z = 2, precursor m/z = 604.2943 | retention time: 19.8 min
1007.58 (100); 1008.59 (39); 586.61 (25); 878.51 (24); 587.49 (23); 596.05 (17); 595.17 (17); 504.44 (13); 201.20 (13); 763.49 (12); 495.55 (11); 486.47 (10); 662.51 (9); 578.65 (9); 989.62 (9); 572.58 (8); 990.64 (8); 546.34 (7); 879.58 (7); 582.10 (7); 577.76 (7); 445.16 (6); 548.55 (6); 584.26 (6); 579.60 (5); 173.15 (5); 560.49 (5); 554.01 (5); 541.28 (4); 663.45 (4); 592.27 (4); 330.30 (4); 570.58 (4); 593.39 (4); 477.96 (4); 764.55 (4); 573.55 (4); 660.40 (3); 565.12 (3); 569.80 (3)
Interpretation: TVEDTNSNSIK
Confidence in the match: 0.99
Chemical formula: C48H82N14O22; Calculated mass: 1206.5728 Da; Precursor mass error: +1.0 ppm; Bonds covered: 6 of 10; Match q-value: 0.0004; Observed mass: 1206.574 Da
Identified fragments: [(173.15, "a2"), (201.20, "b2"), (445.16, "b4"), (495.55, "y9-H2O++"), (504.44, "y9++"), (546.34, "b5"), (554.01, "y10++"), (595.17, "precursor-H2O++"), (660.40, "b6"), (662.51, "y6"), (663.45, "y6 isotope"), (763.49, "y7"), (764.55, "y7 isotope"), (878.51, "y8"), (879.58, "y8 isotope"), (989.62, "y9-H2O"), (1007.58, "y9"), (1008.59, "y9 isotope")]

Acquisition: In terms of species, the sample is from Clostridioides difficile 050-P50-2011. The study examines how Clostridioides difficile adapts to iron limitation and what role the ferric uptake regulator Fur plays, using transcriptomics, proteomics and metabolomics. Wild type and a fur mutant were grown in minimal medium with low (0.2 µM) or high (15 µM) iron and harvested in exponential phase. The sample: material: cells (cytoplasmic proteome); genotype: wild type; treatment: high iron; dose: 15 µM iron; time: exponential growth phase; medium: Clostridium difficile minimal medium (CDMM). Proteins were proteolysed with trypsin. Data were collected with CID fragmentation on LTQ Orbitrap Elite. Fragment tolerance: 0.5 m/z.